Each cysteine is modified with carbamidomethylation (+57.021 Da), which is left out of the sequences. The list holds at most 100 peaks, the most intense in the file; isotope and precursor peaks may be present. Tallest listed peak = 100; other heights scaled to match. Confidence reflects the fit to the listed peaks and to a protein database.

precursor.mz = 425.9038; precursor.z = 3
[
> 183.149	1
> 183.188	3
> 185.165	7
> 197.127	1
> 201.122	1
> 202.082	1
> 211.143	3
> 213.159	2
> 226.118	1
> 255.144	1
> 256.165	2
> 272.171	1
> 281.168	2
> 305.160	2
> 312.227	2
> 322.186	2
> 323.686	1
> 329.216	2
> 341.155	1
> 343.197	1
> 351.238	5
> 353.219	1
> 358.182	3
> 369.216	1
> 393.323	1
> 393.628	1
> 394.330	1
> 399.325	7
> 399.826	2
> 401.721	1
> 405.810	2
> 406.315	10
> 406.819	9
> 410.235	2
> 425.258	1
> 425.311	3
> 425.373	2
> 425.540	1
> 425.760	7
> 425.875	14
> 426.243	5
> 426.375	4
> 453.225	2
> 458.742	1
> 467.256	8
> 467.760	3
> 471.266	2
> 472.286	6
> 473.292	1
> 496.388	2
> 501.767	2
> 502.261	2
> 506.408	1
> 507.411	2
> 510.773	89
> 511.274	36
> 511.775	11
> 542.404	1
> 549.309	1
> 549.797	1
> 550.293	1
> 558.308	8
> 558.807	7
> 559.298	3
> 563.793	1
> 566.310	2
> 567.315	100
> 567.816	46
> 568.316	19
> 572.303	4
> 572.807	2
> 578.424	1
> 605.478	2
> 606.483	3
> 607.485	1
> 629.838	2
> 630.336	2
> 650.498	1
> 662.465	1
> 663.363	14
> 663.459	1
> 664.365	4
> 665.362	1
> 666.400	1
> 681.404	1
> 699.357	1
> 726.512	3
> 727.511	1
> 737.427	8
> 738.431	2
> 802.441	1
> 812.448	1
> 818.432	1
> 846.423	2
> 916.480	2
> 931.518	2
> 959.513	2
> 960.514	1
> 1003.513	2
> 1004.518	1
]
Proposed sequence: [Carbamyl]-VLSNRPIMFR, 0.99
PTMs: carbamylation on the N-terminus | Elemental formula: C56H94N18O14S | Explained intensity: 71% | Observed mass: 1274.690 Da | Residues whose order the peaks leave open: F9-R10
Fragment matches: {"322.186": "y2", "453.225": "y3", "566.310": "y4", "663.363": "y5", "410.235": "y6++", "467.256": "y7++", "510.773": "y8++", "567.315": "y9++", "256.165": "b2", "343.197": "b3", "305.160": "y2-NH3", "802.441": "y6-NH3", "401.721": "y6-NH3++", "916.480": "y7-NH3", "458.742": "y7-NH3++", "1003.513": "y8-NH3", "501.767": "y8-H2O++", "502.261": "y8-NH3++", "558.308": "y9-H2O++", "183.149": "PI-CO internal", "201.122": "LS internal", "202.082": "SN internal", "211.143": "PI internal", "358.182": "SNR internal", "471.266": "LSNR internal", "467.760": "y7++ 13C", "511.274": "y8++ 13C", "511.775": "y8++ 13C2", "558.807": "y9-H2O++ 13C", "567.816": "y9++ 13C", "568.316": "y9++ 13C2", "664.365": "y5 13C", "1004.518": "y8-NH3 13C"}

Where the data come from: Sample: Homo sapiens. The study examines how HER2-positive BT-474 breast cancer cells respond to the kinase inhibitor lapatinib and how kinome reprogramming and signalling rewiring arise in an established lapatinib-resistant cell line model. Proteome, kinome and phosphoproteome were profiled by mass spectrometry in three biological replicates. For digestion, trypsin was used. The fragmentation method was HCD.